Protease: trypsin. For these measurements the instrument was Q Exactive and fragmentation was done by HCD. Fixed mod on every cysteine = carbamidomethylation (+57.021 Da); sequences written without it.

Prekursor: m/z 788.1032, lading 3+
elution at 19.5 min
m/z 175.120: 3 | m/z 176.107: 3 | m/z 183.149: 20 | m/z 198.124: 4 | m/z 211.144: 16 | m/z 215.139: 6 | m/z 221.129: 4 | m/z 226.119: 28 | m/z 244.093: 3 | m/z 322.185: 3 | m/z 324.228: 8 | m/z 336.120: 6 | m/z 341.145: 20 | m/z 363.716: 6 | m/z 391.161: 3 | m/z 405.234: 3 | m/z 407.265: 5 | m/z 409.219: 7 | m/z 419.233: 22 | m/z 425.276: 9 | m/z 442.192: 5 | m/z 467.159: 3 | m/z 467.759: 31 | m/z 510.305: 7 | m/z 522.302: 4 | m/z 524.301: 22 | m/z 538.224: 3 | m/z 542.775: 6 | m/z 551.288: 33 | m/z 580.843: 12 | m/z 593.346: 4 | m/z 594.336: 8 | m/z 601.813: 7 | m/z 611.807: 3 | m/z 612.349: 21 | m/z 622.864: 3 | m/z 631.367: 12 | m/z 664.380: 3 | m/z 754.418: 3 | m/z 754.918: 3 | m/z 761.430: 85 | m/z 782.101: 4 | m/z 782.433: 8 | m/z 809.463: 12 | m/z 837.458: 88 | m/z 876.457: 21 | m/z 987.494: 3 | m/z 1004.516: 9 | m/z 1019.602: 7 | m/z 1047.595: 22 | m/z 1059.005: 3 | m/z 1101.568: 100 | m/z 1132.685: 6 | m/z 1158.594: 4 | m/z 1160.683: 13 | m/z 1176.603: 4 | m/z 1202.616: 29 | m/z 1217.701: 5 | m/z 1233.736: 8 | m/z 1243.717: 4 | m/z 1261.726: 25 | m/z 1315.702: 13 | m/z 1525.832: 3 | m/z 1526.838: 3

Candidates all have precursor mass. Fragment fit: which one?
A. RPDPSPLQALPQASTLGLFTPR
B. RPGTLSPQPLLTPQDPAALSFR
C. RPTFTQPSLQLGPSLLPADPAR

Option B, RPGTLSPQPLLTPQDPAALSFR. Series b and y, matched ions: 1 for A, 25 for B and 1 for C.

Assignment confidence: firm, 99%
Labelled peaks: 175.120 [y1]; 183.149 [internal PL-CO]; 198.124 [internal PQ-CO]; 211.144 [internal PL]; 215.139 [internal TL]; 226.119 [internal PQ]; 244.093 [internal QD]; 322.185 [y2]; 324.228 [internal PLL]; 341.145 [internal PQD]; 409.219 [y3]; 419.233 [b8++]; 425.276 [internal PLLT]; 442.192 [internal TPQD]; 467.759 [b9++]; 522.302 [y4]; 524.301 [b10++]; 542.775 [y10-NH3++]; 551.288 [y10++]; 580.843 [b11++]; 593.346 [y5]; 594.336 [b6-H2O]; 601.813 [y11++]; 612.349 [b6]; 631.367 [b12++]; 664.380 [y6]; 754.418 [y14-H2O++]; 754.918 [y14-H2O++ isotope]; 761.430 [y7]; 782.101 [precursor-H2O+++]; 782.433 [precursor-NH3+++]; 809.463 [a8]; 837.458 [b8]; 876.457 [y8]; 987.494 [y9-NH3]; 1004.516 [y9]; 1019.602 [a10]; 1047.595 [b10]; 1101.568 [y10]; 1132.685 [a11]; 1160.683 [b11]; 1202.616 [y11]; 1233.736 [a12]; 1243.717 [b12-H2O]; 1261.726 [b12]; 1315.702 [y12]; 1525.832 [y14]; 1526.838 [y14 isotope]